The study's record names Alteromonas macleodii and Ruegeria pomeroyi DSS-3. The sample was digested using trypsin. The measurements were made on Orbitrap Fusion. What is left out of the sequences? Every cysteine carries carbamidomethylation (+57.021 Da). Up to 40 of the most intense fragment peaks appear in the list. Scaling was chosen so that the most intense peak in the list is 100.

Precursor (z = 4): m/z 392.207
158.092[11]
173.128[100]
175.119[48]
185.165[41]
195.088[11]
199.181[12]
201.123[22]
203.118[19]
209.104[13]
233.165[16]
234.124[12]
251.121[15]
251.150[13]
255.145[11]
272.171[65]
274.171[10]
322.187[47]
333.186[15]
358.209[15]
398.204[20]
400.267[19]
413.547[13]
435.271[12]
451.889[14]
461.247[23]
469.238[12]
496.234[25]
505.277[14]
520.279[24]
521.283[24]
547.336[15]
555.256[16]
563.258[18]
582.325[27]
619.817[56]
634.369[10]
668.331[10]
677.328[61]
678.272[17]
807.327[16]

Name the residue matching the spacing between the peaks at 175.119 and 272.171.
A gap of 97.052 fits proline (P), residue mass 97.053.

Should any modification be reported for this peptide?
No, nothing to report.

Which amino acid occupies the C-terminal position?
Arginine, written R.

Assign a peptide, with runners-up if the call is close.
LVDGSRFDEFKPR
Reliability: confident

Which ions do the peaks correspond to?
158.092: y1-NH3; 175.119: y1; 185.165: a2; 255.145: y2-NH3; 272.171: y2; 274.171: y4++; 400.267: y3; 413.547: y10+++; 451.889: y11+++; 547.336: y4; 619.817: y10++; 668.331: y11-H2O++; 677.328: y11++

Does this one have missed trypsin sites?
Yes, 1: after R6.